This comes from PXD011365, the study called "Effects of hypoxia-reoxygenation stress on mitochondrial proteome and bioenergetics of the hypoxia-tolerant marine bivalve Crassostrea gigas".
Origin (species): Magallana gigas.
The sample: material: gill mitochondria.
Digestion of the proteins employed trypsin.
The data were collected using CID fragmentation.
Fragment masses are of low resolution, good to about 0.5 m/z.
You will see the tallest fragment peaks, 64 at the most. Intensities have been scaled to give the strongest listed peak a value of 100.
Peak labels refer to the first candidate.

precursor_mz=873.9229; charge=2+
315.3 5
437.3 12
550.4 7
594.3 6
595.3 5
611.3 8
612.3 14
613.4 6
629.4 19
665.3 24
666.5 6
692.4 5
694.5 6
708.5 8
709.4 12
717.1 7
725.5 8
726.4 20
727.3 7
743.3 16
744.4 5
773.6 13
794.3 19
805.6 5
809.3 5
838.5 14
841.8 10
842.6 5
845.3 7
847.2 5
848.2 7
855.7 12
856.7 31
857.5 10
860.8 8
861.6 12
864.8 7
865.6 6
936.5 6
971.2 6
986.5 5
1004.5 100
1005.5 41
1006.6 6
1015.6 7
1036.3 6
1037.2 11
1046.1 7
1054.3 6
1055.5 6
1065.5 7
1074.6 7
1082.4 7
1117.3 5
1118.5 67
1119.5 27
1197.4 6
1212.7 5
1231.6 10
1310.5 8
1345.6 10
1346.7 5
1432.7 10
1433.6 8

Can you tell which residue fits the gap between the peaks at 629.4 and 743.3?
The gap amounts to 113.9; the matching residue is asparagine (N) at residue mass 114.0.

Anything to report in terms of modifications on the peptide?
Yes: oxidation on M13.

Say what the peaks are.
ion	m/z
y3 +M[Oxidation]DR	437.3
y4 +I	550.4
y5 +D	665.3
y6 +E	794.3
y8 +PI	1004.5
y9 +N	1118.5
y10 +L	1231.6
y11 +N	1345.6
y12 +S	1432.7
y13²⁺ +L	773.6
b3 +NSL	315.3
b6 +SNL	629.4
b7 +N	743.3
b12	1310.5
y8-H2O	986.5
b6-H2O	611.3
b6-NH3	612.3
b7-H2O	725.5
b7-NH3	726.4
b9-NH3	936.5
b10-NH3	1065.5
b6-NH3 isotope	613.4
y5 isotope	666.5
b7-NH3 isotope	727.3
b7 isotope	744.4
y8 isotope	1005.5
y9 isotope	1119.5
y11 isotope	1346.7
y12 isotope	1433.6

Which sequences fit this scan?
NSLSNLNPIEDIM[Oxidation]DR
How sure: almost certain, 99%
Alternatives: none

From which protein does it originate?
Dipeptidase (A0A8W8M9K6), residues 435 to 449 (not unique: other genes encoding it, 2).

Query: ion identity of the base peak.
The m/z 1004.5 peak is y8, meaning the last 8 residues (PIEDIMDR), charge 1+.